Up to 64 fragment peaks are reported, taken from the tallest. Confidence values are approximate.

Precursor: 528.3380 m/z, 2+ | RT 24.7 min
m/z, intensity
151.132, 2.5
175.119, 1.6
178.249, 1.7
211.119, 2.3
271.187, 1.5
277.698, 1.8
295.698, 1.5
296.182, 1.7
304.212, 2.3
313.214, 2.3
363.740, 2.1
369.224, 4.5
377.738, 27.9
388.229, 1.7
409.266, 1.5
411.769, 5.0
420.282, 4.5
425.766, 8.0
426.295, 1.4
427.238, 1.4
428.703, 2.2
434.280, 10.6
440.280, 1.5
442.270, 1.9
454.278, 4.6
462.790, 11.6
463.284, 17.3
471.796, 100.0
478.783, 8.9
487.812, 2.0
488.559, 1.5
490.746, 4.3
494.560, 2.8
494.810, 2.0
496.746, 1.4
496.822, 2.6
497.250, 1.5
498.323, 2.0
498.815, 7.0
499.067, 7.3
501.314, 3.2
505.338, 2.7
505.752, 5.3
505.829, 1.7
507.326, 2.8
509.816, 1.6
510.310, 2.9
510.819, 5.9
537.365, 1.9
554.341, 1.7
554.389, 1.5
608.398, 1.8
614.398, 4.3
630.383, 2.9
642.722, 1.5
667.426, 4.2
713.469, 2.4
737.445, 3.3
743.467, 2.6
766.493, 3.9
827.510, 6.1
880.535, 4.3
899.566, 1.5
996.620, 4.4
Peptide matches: {"RRLKAELGI": "very high, 99%"}
Modified residues: none
Chemical formula: C46H86N16O12
Monoisotopic mass: 1054.6611 Da
Matched intensity: 27%
Bond coverage: 7 of 8
Protein match: Isopentenyl-diphosphate Delta-isomerase 1 (IDI1, Q13907)
Protein's organism: Homo sapiens
Fragment matches: b4 2+ 277.698, b2-NH3 296.182, b5-H2O 2+ 304.212, b6-NH3 2+ 369.224, b6 2+ 377.738, b3-NH3 409.266, b7-NH3 2+ 425.766, b3 426.295, b7 2+ 434.280, internal-LKAE 442.270, b8-NH3 2+ 454.278, b8 2+ 462.790, b4-NH3 537.365, b4 554.389, b5-NH3 608.398, y6 630.383, b6-NH3 737.445, y7 743.467, y8 899.566

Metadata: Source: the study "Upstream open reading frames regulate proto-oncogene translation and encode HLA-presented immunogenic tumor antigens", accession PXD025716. organism=Homo sapiens. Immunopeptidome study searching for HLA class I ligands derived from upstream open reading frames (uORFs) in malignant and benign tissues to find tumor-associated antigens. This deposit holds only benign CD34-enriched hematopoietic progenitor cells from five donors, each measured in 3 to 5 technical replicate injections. HLA class I immunoaffinity purification with pan-HLA antibody W6/32 from CD34-enriched progenitor cells; peptides separated on 25 cm PepMap nano-LC column, 90 min gradient, Orbitrap Fusion Lumos, data-dependent top-speed CID, m/z 400–650. Sample conditions: material: CD34-enriched hematopoietic progenitor cells from mobilized blood; clinical group: benign (no hematological malignancy); extract: HLA class I peptides (W6/32 immunoaffinity); method: nano-LC-MS/MS, Orbitrap Fusion Lumos, CID, positive. Digestion protocol: none (no protease). Fragmentation by CID.